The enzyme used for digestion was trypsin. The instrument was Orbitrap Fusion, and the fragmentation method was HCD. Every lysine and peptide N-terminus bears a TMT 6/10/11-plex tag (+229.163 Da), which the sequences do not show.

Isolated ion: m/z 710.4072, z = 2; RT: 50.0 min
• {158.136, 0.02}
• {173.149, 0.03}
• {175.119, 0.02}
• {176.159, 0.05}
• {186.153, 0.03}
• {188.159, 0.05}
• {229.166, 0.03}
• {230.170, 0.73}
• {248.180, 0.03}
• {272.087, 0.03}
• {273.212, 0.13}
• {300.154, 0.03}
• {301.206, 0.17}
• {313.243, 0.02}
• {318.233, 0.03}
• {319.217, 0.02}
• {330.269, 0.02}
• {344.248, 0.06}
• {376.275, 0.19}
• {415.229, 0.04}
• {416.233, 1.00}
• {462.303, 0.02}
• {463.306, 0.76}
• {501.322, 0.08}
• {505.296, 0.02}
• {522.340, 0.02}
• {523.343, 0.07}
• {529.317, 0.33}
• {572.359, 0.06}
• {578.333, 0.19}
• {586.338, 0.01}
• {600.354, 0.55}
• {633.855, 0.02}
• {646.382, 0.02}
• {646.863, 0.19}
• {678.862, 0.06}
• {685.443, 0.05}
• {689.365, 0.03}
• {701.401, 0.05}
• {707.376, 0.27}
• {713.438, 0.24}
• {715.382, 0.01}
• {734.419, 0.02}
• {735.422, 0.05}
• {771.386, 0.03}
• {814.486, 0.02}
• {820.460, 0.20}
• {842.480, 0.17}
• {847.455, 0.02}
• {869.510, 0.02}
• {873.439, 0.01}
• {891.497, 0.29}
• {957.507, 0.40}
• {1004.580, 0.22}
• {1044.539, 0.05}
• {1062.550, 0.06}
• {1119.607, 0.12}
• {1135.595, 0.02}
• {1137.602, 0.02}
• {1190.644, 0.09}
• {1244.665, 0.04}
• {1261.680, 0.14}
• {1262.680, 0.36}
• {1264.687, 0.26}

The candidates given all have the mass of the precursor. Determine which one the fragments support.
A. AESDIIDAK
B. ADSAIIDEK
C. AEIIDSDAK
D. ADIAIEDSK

Choice D (ADIAIEDSK). Matched b and y ions stand at 4 for A, 6 for B, 4 for C and 16 for D.

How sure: 0.99
Peak identities: y1 (376.28) | y2 (463.31) | y3 (578.33) | y4 (707.38) | y5 (820.46) | y6 (891.50) | y7 (1004.58) | y8 (1119.61) | b1 (301.21) | b2 (416.23) | b3 (529.32) | b4 (600.35) | b5 (713.44) | b6 (842.48) | b7 (957.51) | b8 (1044.54) | y4-H2O (689.37) | a1 (273.21) | a3 (501.32) | a4 (572.36) | a5 (685.44) | a6 (814.49) | p-H2O^2 (701.40) | internal DIA (300.15) | intact tag (230.17)